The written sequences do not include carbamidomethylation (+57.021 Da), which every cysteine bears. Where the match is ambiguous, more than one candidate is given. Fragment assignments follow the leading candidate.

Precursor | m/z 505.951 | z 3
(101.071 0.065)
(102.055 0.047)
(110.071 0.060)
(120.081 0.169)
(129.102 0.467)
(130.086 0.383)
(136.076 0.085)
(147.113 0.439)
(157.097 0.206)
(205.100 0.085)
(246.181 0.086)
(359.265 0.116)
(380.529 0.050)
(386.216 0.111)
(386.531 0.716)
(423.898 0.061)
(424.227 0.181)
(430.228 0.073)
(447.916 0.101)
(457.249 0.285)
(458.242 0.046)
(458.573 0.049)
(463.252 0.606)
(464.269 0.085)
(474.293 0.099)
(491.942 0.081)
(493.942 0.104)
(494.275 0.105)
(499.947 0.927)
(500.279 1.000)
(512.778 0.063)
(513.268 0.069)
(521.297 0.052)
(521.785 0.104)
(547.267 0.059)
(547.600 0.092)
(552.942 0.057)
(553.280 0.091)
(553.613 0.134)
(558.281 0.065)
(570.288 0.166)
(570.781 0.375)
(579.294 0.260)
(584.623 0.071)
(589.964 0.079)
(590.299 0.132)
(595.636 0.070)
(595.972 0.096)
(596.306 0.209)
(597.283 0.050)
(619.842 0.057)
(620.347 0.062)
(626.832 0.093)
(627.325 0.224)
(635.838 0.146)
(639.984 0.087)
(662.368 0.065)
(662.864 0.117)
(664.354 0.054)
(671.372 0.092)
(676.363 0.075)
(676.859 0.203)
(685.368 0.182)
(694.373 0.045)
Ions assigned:
ion	m/z
parent-NH3+++	500.279
parent-H2O+++	499.947
y1-H2O+	129.102
y1+	147.113
y1-NH3+	130.086
b9-NH3++	570.781
b9++	579.294
b10-NH3++	627.325
b11-NH3++	676.859
b11++	685.368
imm(F)	120.081
b9-H2O++	570.288
b10++	635.838
y3+	359.265
b6++	386.216
b8++	521.785
y4+	474.293
b10-H2O++	626.832
y2+	246.181
b7++	464.269
b11-H2O++	676.363
b8-NH3++	513.268
b8-H2O++	512.778
Ranked matches:
1. VFRPRDRDDIVK	confident
Formula: C66H110N22O19
Monoisotopic mass: 1514.8318 Da
Matched intensity: 55%
Backbone bonds with an ion: 6 of 11
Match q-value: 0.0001
Measured neutral mass: 1514.831 Da
Order not shown by the fragments: V1-D6

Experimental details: The biological material was derived from Homo sapiens. Recorded for this sample: material: brain; extract: sarkosyl-insoluble fraction; method: label-free LC-MS/MS, Q Exactive Plus. Digestion enzyme: trypsin. Fragmentation used: HCD.